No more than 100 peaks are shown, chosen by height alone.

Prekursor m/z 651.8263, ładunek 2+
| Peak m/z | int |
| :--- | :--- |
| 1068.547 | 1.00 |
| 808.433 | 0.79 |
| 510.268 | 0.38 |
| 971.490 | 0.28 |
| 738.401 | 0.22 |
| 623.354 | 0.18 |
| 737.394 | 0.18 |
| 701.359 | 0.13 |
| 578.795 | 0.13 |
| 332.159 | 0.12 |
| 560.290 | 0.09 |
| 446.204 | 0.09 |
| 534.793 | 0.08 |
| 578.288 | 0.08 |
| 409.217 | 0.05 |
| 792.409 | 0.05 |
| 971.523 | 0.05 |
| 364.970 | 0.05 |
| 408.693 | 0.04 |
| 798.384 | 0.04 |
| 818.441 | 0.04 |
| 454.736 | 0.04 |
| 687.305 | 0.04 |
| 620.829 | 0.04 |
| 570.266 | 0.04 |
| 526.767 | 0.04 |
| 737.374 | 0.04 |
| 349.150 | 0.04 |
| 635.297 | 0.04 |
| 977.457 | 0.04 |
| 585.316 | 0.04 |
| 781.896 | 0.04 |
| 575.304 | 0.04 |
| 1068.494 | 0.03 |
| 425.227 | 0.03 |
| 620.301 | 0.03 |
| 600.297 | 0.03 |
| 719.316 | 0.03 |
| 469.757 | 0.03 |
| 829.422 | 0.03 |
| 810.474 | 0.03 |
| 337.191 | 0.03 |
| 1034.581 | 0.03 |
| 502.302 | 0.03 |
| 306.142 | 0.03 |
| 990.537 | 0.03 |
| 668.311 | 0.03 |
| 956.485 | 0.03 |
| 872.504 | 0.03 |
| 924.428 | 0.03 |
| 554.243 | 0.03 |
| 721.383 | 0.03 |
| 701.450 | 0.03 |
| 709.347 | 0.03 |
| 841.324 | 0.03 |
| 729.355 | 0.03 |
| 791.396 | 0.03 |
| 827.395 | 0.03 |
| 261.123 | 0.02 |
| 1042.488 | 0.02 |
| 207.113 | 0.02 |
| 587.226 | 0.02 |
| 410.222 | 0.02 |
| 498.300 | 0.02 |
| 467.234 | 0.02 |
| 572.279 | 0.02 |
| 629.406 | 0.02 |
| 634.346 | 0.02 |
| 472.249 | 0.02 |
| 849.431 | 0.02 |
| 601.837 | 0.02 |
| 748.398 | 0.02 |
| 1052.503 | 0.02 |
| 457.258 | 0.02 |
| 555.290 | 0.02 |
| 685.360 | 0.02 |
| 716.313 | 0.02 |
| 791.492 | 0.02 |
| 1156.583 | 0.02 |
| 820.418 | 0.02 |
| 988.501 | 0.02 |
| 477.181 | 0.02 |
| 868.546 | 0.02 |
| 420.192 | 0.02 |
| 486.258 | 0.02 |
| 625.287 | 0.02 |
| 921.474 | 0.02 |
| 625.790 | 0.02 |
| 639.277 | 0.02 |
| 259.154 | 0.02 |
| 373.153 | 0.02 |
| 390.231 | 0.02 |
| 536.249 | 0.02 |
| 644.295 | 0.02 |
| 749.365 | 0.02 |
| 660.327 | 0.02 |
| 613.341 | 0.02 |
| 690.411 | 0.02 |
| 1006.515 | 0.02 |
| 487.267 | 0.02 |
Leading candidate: FSPYANITSFR - 99%
PTMs: none
Monoisotopic mass: 1301.6404 Da
Precursor mass error: -1.8 ppm
Neutral mass: 1301.638 Da
Peak assignments: y3 +SFR at 409.217 | y4 +T at 510.268 | y5 +I at 623.354 | y6 +N at 737.394 | y7 +A at 808.433 | y8 +Y at 971.490 | y8^2 at 486.258 | y9 +P at 1068.547 | y10^2 +S at 578.288 | b3 +FSP at 332.159 | y7-NH3 at 791.396 | a2 at 207.113 | internal PY at 261.123 | internal YAN at 349.150 | internal PYAN at 446.204 | y3 isotope at 410.222

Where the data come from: Species: Schizosaccharomyces pombe 927. Experimental condition: material: mitochondria; extract: anti-cMyc immunoprecipitate. Enzyme: trypsin. Data acquired on timsTOF Pro.